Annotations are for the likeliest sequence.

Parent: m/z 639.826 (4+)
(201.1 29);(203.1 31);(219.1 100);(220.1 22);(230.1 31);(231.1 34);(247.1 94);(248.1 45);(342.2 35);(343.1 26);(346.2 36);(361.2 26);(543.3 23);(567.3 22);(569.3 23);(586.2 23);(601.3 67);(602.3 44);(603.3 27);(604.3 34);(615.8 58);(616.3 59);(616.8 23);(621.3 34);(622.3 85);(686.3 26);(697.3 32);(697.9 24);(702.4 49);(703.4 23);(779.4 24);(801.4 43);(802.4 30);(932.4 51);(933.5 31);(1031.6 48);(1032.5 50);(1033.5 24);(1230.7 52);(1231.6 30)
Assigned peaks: y3 +LTK = 361.2 | y6 +GHM = 686.3 | y10++ = 567.3 | y11 +P = 1230.7 | y11++ = 616.3 | y12++ +Y = 697.3 | y11 isotope = 1231.6
Match: GDISTKFLSDVYPDGFKGHMLTK
Match confidence: 0.90
Not ruled out: none found
Mods: none | Chemical formula: C116H178N28O35S | Monoisotopic mass: 2555.2730 Da | Backbone bonds with an ion: 5 of 22 | From protein: Propionyl-CoA carboxylase alpha chain, mitochondrial (PCCA, P05165) | Residues: 497-519 | Stretches of unproven order: G1-V11, D14-K17, G18-M20, L21-K23

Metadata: The sample derives from Homo sapiens. Experimental condition: strain: HEK293A; material: cells; genotype: co-transfected NTD-RRP1B and CTD-PP1g split TurboID; treatment: biotin labeling; time: 4 h biotin labeling; extract: streptavidin affinity purification, on-bead digestion. Digestion: trypsin. Setup: LTQ Orbitrap, HCD. Fragment m/z values are accurate only to about 0.5.